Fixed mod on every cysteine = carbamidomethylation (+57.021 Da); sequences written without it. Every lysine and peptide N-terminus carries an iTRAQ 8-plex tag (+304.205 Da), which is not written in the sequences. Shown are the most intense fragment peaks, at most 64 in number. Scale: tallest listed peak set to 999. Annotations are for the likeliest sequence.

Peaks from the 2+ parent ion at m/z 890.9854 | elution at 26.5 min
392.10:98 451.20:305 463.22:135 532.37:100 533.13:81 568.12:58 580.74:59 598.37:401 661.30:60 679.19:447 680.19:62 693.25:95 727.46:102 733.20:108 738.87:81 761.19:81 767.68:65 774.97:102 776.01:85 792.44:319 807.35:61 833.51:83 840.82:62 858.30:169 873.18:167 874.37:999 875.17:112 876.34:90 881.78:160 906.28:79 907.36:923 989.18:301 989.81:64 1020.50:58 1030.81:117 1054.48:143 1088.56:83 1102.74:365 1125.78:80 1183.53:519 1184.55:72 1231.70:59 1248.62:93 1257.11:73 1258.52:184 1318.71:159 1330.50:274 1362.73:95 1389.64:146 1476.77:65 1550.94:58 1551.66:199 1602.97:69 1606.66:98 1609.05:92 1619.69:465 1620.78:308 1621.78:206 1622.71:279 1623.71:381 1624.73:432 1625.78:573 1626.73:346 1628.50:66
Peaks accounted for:
451.20 y1 +K
598.37 y2 +F
727.46 y3 +E
874.37 y4 +F
989.18 y5 +D
1102.74 y6 +I
1231.70 y7 +E
1318.71 y8 +S
1389.64 y9 +A
392.10 b1 +S
463.22 b2 +A
679.19 b4 +SE
792.44 b5 +I
907.36 b6 +D
1054.48 b7 +F
1183.53 b8 +E
1330.50 b9 +F
532.37 b3-18
661.30 b4-18
881.78 prec-18^2
680.19 b4+i
875.17 y4+i
1184.55 b8+i
Likeliest peptide: SASEIDFEFK
Confidence: very high
Calculated monoisotopic mass: 1779.9504 Da
Mass error: +3.3 ppm
Backbone bonds with an ion: 9 of 9
Neutral mass: 1779.956 Da

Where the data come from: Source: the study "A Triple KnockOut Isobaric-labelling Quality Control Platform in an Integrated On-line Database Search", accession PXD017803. Material from Saccharomyces cerevisiae was analysed. Digestion was done with trypsin. Fragmentation by CID. Fragment m/z values are accurate only to about 0.5.